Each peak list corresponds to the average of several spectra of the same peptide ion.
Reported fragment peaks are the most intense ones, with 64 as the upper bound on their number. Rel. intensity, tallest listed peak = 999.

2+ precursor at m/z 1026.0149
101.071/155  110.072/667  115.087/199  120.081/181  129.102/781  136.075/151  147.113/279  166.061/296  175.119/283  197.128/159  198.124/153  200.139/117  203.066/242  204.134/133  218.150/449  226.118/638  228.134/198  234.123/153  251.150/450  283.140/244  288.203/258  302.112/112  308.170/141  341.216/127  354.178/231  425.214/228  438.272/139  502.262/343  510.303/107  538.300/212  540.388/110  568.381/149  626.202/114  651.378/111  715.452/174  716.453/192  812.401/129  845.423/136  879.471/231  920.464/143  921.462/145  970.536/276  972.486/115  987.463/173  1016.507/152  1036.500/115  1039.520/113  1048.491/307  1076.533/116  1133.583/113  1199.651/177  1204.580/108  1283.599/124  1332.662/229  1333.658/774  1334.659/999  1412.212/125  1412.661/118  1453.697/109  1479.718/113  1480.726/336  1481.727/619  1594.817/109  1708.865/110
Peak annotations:
101.071,imm Q
110.072,imm H
175.119,y1
502.262,y4
1036.500,b9
1283.599,y11
1453.697,y13
Shortlist:
  EQQVIAVMHEVGLDPETR, 0.85
  YTREEEFIANTSRHVAK, 0.05
Another sequence also explains some of the peaks.
Formula: C87H143N25O30S; Calculated monoisotopic mass: 2050.0153 Da; Share of listed intensity explained: 12%

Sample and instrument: The sample originates from Escherichia coli. Fragmented by HCD.